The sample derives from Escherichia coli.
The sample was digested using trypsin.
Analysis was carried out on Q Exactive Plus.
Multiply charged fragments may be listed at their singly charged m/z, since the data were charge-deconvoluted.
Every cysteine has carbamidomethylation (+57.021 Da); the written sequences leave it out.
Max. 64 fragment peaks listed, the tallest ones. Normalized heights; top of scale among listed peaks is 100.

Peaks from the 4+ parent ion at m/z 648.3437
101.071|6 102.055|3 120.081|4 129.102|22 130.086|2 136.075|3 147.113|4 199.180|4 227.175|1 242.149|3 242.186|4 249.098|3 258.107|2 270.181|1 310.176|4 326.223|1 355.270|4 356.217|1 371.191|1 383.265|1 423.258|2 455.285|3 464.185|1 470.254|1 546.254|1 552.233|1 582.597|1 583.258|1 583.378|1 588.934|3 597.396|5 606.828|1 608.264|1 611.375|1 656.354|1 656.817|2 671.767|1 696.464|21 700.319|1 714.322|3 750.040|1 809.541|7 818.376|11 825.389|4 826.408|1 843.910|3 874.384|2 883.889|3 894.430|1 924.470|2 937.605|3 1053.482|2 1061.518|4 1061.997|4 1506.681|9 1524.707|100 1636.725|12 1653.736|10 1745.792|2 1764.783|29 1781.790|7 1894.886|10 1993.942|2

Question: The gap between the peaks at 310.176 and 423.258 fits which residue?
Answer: The difference is 113.082, which corresponds to leucine or isoleucine (L/I), residue mass 113.084.

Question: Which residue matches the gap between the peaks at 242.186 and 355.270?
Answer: Taking the difference yields 113.084, in agreement with leucine or isoleucine (L/I), residue mass 113.084.

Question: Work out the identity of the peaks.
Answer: 101.071 = imm(Q) | 102.055 = imm(E) | 129.102 = y1-H2O | 130.086 = y1-NH3 | 136.075 = imm(Y) | 147.113 = y1 | 199.180 = int(IL-CO) | 227.175 = int(IL) | 242.149 = int(LQ) | 242.186 = b2 | 258.107 = int(QE) | 310.176 = y2 | 355.270 = b3 | 356.217 = int(ILE) | 371.191 = int(LQE) | 423.258 = y3 | 455.285 = int(ILEV) | 464.185 = int(PDNH) | 597.396 = b5 | 656.817 = y11(2+) | 696.464 = b6 | 700.319 = int(PDNHHV) | 714.322 = y12(2+) | 809.541 = b7 | 818.376 = y14-H2O(2+) | 825.389 = y7 | 924.470 = y8 | 937.605 = b8 | 1053.482 = y18-NH3(2+) | 1061.518 = y9 | 1061.997 = y18(2+) | 1506.681 = y13-H2O | 1524.707 = y13 | 1636.725 = y14-NH3 | 1653.736 = y14 | 1764.783 = y15-NH3 | 1781.790 = y15 | 1894.886 = y16 | 1993.942 = y17

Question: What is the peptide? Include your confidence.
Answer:
* LKILEVLQEPDNHHVSAEDLYK (confidence 99%)

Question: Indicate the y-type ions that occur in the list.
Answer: y1, y2, y3, y7, y8, y9, y11, y12, y13, y14, y15, y16, y17 and y18.